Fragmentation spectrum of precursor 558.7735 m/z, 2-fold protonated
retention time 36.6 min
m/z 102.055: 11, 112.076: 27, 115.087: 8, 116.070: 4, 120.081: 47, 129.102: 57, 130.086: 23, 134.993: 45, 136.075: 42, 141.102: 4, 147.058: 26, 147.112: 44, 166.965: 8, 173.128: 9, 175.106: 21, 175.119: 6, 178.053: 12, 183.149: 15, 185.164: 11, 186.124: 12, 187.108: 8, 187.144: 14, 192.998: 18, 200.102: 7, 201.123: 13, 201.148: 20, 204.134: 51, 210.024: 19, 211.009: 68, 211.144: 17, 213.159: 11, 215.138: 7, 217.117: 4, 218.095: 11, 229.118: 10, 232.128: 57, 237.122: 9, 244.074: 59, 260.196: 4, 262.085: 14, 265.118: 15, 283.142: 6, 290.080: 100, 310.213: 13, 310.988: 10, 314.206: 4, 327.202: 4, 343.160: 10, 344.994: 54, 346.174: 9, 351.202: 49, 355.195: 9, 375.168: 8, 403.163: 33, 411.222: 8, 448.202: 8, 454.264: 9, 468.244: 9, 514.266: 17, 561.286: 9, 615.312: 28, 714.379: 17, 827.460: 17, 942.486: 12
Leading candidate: [Carbamyl]-MDLVTYFGK (prob. 99%)
Modified residues: carbamylation on the N-terminus
Molecular formula: C51H77N11O15S
Precursor error: +0.3 ppm
Intensity explained: 52%
Bonds covered: 8 of 8
From protein: 2',3'-cyclic-nucleotide 3'-phosphodiesterase (CNP, P09543)
Species: Homo sapiens
Measured neutral mass: 1115.532 Da
Stretches of unproven order: none
Fragment assignments:
m/z 102.055: 11 ?, 112.076: 27 ?, 115.087: 8 ?, 116.070: 4 ?, 120.081: 47 F immonium, 129.102: 57 y1-H2O, 130.086: 23 y1-NH3, 134.993: 45 ?, 136.075: 42 Y immonium, 141.102: 4 ?, 147.058: 26 a1, 147.112: 44 y1, 166.965: 8 ?, 173.128: 9 int VT-CO, 175.106: 21 ?, 175.119: 6 ?, 178.053: 12 ?, 183.149: 15 ?, 185.164: 11 int LV-CO, 186.124: 12 y2-H2O, 187.108: 8 y2-NH3, 187.144: 14 ?, 192.998: 18 ?, 200.102: 7 ?, 201.123: 13 int VT, 201.148: 20 ?, 204.134: 51 y2, 210.024: 19 ?, 211.009: 68 ?, 211.144: 17 ?, 213.159: 11 int LV, 215.138: 7 ?, 217.117: 4 ?, 218.095: 11 ?, 229.118: 10 int DL, 232.128: 57 ?, 237.122: 9 int TY-CO, 244.074: 59 ?, 260.196: 4 ?, 262.085: 14 a2, 265.118: 15 int TY, 283.142: 6 ?, 290.080: 100 b2, 310.213: 13 ?, 310.988: 10 ?, 314.206: 4 int LVT, 327.202: 4 ?, 343.160: 10 ?, 344.994: 54 ?, 346.174: 9 ?, 351.202: 49 y3, 355.195: 9 ?, 375.168: 8 a3, 403.163: 33 b3, 411.222: 8 ?, 448.202: 8 ?, 454.264: 9 ?, 468.244: 9 ?, 514.266: 17 y4, 561.286: 9 ?, 615.312: 28 y5, 714.379: 17 y6, 827.460: 17 y7, 942.486: 12 y8

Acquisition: The sample material stems from Homo sapiens. Conditions of this sample: run type: fraction series; material: post-mortem brain tissue; clinical group: dementia; fraction: ERLIC fraction 06. Protein cleavage by trypsin. For these spectra the fragmentation method was HCD.